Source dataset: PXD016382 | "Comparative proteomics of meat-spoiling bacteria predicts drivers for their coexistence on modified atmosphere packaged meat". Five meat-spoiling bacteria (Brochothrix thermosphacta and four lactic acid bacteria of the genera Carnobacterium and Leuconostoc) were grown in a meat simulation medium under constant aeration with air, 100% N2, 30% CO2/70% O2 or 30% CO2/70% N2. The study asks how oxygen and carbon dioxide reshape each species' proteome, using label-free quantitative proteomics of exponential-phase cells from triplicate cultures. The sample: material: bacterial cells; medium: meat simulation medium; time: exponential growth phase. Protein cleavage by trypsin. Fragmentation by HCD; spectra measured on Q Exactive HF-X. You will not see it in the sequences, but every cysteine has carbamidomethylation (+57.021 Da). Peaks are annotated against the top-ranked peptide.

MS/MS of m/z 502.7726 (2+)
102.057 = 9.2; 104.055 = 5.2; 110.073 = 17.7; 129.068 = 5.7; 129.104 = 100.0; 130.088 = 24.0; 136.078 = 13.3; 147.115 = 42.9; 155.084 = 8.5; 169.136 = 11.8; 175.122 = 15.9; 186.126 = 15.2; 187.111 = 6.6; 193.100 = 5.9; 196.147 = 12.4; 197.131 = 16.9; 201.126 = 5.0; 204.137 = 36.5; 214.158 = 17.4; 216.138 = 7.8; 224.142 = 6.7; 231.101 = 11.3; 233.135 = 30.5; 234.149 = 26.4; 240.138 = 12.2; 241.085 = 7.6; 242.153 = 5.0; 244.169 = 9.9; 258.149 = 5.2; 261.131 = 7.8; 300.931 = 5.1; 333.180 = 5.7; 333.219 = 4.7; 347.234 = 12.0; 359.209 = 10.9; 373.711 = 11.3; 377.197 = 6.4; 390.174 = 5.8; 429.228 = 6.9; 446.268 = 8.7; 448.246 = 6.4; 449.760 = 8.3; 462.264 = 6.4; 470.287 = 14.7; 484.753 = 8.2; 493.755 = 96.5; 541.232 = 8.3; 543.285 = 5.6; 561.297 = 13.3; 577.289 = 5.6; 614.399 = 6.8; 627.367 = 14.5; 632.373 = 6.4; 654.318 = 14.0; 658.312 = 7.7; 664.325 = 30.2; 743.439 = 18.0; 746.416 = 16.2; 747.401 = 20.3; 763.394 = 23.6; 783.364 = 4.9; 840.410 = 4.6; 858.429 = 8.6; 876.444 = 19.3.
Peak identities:
102.057 imm. E
129.104 y1-H2O
130.088 y1-NH3
147.115 y1
214.158 a2
216.138 y2-H2O
224.142 b2-H2O
234.149 y2
242.153 b2
333.219 y3
448.246 y4
577.289 y5
654.318 b6-H2O
664.325 y6
763.394 y7
840.410 b8-H2O
858.429 b8
Proposed peptides:
* QIVSEDVSK [99%]
Elemental formula: C42H73N11O17 | Theoretical neutral mass: 1003.5186 Da | Error: +12.0 ppm | Matched intensity: 36% | Backbone bonds with an ion: 7 of 8 | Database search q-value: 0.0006